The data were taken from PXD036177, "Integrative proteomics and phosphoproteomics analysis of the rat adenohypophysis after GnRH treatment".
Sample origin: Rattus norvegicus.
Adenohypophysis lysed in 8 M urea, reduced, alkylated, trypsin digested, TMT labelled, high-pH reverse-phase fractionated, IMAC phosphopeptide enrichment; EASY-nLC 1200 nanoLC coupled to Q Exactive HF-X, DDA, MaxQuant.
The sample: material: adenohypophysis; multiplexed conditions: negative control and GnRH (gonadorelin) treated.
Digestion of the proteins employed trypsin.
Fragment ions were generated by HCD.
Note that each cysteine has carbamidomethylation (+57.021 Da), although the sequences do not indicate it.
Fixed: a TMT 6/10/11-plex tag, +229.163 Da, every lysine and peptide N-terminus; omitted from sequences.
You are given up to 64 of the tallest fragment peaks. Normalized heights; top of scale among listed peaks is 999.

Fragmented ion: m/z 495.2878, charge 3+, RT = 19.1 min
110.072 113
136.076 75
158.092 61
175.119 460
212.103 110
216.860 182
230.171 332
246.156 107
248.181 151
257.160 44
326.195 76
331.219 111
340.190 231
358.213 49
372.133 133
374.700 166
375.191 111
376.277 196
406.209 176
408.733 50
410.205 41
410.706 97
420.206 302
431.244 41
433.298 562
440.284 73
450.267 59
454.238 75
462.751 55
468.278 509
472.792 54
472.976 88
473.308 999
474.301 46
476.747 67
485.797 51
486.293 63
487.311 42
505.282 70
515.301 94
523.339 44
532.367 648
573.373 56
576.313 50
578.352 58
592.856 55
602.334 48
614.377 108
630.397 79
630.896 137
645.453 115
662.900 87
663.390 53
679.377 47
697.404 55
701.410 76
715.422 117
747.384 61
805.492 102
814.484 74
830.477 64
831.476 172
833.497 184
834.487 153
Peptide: THPNCIVGK
Conf.: 99%
Theoretical neutral mass: 1482.8383 Da; Mass error: +2.2 ppm; Explained intensity: 40%; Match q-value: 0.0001; Species: Rattus norvegicus; Measured neutral mass: 1482.842 Da; Order not fixed by the main ion series: P3-N4
Peak identities:
110.072  immonium H
230.171  intact tag
331.219  b1
340.190  b4++
372.133  int(PNC)
376.277  y1
420.206  b5++
433.298  y2
440.284  a2
450.267  b2-H2O
468.278  b2
476.747  b6++
532.367  y3
645.453  y4
679.377  b4
805.492  y5